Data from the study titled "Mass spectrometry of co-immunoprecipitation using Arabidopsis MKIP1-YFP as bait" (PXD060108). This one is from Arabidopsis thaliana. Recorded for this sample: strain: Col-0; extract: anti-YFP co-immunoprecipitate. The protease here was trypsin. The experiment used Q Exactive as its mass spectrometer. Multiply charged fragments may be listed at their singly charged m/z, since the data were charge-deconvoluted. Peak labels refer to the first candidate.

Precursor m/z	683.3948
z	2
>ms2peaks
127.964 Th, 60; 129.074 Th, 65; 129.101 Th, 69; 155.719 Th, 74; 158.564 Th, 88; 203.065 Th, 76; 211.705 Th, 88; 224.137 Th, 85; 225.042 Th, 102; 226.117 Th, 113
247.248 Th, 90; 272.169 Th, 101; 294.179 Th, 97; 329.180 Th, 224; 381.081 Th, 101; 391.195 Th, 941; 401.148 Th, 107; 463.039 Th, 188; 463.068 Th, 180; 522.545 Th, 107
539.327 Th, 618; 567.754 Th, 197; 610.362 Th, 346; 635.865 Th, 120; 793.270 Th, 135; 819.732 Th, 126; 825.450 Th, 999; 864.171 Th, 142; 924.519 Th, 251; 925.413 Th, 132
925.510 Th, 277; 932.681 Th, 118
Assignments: y2+ (272.169) | y5+ (539.327) | y6+ (610.362) | y8+ (825.450) | b3+ (329.180) | int. APG (226.117)
Likeliest peptide: ISQLVNTAPGIPR (prob. 0.99)
PTMs: none | Chemical formula: C60H104N18O18 | Monoisotopic mass: 1364.7776 Da | Explained intensity: 37% | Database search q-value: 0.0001 | Observed mass: 1364.775 Da | Residues the ladder does not order: I1-Q3, L4-V5, N6-T7, P9-I11, P12-R13